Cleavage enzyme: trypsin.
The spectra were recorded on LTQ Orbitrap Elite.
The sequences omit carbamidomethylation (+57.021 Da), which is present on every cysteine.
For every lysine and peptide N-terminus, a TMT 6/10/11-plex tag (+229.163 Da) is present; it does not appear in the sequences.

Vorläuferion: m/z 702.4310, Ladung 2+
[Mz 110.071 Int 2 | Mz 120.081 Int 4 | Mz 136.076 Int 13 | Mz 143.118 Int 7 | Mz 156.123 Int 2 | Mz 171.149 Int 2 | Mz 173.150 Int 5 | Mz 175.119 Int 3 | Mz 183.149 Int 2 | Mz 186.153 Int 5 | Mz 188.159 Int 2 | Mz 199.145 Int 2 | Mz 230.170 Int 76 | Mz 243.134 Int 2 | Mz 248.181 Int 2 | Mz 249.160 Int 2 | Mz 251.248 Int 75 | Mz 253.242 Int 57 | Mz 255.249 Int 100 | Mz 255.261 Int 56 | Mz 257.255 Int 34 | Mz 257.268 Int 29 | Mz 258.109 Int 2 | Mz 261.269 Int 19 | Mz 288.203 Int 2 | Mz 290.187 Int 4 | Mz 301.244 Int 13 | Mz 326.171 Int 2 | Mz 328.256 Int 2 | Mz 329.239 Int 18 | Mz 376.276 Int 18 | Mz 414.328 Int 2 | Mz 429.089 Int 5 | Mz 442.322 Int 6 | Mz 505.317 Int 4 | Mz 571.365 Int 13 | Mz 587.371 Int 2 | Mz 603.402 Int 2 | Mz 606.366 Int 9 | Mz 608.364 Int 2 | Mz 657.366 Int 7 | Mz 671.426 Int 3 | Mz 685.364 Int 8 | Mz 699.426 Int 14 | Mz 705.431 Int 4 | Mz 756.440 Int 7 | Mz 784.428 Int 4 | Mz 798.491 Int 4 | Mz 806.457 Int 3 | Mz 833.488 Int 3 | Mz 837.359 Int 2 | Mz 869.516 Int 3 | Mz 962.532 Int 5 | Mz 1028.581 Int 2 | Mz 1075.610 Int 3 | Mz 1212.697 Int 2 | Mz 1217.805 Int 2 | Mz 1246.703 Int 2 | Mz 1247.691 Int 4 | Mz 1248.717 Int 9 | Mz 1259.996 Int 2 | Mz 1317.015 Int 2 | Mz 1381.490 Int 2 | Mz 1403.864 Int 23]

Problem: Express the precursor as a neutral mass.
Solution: It comes to 1402.847 Da, via (m/z − 1.00728) × 2.

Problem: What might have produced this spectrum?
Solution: VLQ(deam)QVTEK (prob. 99%)

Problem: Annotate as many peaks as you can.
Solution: 230.170 [cleaved tag], 301.244 [a1], 329.239 [b1], 376.276 [y1], 414.328 [a2], 442.322 [b2], 505.317 [y2], 571.365 [b3], 606.366 [y3], 671.426 [a4], 699.426 [b4], 705.431 [y4], 798.491 [b5], 833.488 [y5], 962.532 [y6], 1028.581 [b7], 1075.610 [y7]

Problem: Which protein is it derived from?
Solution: Hydroxysteroid (11-beta) dehydrogenase 1-like a (A0A3Q2EB19), residues 69 to 76.

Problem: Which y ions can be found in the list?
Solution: y1, y2, y3, y4, y5, y6 and y7.

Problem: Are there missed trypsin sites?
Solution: None were missed.